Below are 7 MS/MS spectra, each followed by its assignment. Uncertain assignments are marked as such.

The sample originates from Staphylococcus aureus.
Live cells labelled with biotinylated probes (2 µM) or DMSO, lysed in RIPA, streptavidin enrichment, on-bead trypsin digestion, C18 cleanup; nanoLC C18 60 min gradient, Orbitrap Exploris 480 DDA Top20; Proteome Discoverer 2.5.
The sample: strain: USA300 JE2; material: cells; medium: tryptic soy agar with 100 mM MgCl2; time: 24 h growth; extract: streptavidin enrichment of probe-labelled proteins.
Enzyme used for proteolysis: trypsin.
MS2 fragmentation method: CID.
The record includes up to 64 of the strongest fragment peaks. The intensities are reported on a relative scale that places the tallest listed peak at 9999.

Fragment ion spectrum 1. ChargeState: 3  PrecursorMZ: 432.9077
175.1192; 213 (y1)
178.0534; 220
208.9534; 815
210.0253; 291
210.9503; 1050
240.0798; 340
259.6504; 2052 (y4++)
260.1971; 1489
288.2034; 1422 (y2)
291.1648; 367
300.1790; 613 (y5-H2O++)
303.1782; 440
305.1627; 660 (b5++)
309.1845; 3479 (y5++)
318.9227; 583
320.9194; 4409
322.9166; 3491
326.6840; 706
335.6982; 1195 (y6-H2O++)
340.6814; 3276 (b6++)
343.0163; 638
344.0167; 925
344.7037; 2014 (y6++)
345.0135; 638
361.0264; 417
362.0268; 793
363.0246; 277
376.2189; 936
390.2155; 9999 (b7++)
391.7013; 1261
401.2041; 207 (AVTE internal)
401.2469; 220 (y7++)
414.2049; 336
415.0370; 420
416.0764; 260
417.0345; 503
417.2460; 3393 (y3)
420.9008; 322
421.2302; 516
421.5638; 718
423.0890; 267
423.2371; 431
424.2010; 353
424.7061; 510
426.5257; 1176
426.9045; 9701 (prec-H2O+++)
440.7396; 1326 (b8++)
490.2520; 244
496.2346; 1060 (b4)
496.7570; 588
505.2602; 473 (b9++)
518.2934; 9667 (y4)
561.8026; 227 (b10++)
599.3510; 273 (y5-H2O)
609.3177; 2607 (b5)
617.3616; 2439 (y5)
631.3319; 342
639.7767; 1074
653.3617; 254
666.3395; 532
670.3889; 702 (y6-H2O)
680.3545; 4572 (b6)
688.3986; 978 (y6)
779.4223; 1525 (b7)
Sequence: NHMLIAVTELR [99%]

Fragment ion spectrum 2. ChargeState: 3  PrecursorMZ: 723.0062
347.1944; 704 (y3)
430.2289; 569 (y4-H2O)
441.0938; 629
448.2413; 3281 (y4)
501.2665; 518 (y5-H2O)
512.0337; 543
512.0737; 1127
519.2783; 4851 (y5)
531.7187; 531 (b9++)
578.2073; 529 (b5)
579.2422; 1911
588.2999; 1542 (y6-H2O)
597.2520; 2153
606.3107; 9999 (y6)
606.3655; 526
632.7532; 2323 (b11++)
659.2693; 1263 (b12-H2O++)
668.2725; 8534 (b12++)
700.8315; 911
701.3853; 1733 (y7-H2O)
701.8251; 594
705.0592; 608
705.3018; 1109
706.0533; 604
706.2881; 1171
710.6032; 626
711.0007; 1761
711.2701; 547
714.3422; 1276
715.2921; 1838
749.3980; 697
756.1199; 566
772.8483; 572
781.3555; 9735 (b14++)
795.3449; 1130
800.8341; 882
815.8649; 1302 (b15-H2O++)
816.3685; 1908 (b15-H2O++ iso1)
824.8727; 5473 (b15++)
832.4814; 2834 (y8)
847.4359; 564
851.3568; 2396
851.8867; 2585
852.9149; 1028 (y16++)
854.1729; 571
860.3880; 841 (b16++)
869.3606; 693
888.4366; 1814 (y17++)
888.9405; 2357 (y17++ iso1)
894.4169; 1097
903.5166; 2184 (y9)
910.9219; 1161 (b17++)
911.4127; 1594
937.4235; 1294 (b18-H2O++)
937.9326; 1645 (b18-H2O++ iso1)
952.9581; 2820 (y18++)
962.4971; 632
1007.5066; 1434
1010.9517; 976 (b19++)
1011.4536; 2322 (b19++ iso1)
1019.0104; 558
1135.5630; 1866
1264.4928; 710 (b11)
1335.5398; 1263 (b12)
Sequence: DFEADSLM(ox)HMAALLSATAEK [65%]; DFEADSLMHM(ox)AALLSATAEK [35%]
Same sequence; the site is what is uncertain.

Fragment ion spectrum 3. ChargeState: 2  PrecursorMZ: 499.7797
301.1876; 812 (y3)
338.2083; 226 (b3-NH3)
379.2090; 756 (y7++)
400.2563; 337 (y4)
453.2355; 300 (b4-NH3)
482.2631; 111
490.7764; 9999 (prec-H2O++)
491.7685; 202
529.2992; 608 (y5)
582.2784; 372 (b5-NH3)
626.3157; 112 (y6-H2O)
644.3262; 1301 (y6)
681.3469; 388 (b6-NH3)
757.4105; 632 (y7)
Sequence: QLLDEVGPK [99%]

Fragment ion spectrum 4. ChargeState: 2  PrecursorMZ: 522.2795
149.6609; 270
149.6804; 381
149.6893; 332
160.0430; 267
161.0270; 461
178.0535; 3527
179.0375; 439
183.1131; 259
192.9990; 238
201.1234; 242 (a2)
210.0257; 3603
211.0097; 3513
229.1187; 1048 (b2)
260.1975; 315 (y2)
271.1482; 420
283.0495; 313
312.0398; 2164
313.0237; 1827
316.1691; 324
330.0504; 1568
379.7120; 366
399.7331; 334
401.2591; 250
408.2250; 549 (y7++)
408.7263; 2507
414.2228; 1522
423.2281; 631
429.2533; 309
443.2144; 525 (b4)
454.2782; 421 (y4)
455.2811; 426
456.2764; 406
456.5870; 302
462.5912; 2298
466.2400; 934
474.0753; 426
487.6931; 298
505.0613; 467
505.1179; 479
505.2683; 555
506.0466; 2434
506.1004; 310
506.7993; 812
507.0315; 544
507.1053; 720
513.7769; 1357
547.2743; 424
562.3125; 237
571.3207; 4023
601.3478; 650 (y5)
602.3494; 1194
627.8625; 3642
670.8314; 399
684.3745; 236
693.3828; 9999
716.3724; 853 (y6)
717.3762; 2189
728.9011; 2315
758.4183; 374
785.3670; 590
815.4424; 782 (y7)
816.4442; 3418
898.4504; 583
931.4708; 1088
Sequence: IDVDFGHIK [90%]

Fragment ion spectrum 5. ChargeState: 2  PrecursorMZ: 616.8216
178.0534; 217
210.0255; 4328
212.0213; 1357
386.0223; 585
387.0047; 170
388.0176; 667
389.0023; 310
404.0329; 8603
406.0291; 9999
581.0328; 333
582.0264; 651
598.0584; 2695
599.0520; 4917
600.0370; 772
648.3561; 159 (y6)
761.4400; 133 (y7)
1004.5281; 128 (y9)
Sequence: DINELSVDTVK [90%]

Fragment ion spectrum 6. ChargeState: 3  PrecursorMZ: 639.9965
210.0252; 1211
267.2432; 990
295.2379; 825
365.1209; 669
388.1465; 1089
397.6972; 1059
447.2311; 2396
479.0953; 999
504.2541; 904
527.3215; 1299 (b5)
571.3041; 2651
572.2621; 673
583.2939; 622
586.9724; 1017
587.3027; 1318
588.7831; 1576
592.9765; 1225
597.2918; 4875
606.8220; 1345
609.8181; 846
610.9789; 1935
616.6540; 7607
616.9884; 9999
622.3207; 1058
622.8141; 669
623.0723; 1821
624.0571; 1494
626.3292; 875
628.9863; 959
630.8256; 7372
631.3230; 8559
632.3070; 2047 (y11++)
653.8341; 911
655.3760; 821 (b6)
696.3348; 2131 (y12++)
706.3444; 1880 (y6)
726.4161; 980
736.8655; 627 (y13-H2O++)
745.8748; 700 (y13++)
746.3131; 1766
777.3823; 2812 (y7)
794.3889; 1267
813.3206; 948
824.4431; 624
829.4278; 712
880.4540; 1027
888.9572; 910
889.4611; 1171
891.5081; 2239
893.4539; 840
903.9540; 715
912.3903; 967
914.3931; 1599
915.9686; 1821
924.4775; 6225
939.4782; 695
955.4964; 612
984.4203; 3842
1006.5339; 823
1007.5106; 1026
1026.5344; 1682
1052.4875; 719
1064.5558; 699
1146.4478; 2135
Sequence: ISQVVQWSNVAMEIADK [90%]

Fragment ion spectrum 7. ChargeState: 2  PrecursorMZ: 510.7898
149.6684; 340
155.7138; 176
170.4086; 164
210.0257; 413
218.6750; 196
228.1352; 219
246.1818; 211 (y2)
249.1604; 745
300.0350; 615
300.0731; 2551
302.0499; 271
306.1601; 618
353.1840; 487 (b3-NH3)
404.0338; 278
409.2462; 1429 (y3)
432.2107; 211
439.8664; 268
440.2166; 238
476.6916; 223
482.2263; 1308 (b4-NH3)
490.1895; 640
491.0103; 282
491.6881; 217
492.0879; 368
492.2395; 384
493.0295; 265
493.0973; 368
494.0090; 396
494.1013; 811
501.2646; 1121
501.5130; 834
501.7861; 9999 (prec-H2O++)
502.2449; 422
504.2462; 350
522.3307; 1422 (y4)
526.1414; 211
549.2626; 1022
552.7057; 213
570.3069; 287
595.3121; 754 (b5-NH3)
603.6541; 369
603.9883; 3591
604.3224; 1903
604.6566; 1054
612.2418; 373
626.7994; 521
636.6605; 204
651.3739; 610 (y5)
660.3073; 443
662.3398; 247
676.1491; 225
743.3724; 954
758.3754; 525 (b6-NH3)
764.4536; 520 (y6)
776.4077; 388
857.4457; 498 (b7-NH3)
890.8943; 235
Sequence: QQLELYVK [99%]